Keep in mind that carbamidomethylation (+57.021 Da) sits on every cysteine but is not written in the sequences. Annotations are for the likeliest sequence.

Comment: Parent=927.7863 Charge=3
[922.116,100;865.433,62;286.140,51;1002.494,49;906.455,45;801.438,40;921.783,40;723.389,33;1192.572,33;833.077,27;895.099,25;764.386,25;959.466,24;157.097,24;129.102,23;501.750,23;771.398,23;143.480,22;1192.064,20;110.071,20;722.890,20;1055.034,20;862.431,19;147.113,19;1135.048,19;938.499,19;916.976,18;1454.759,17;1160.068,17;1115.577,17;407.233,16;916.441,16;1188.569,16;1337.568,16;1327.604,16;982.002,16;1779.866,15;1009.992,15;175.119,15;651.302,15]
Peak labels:
110.07 immonium H
129.10 a2
147.11 y1
157.10 b2
286.14 b3
407.23 y3
501.75 y8++
651.30 y5
764.39 y6
771.40 y13++
801.44 y7-CH4SO
865.43 y7
906.46 parent-CH4SO+++
916.98 y15++
921.78 parent-H2O+++
922.12 parent-NH3+++
938.50 y8-CH4SO
1002.49 y8
1055.03 y17++
1115.58 y9
1135.05 y18++
1160.07 y19-CH4SO++
1192.06 y19++
1192.57 y19++ isotope
1327.60 b11
1454.76 y12
1779.87 b15
Matches:
1. VGELNCFEYKSPLEIHTIEDM[+15.9949]IK, probability 99%
PTMs: oxidation on M21; Elemental formula: C123H193N29O40S2; Mass error: -1.1 ppm; Explained intensity: 75%; Backbone bonds with an ion: 15 of 22; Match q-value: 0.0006; Organism: Caenorhabditis elegans; Observed mass: 2780.337 Da

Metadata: Biological source: Caenorhabditis elegans. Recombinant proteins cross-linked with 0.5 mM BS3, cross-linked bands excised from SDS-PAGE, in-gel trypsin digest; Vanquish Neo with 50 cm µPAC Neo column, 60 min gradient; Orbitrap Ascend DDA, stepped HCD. The peptides result from digestion with trypsin. For these measurements the instrument was Orbitrap Ascend.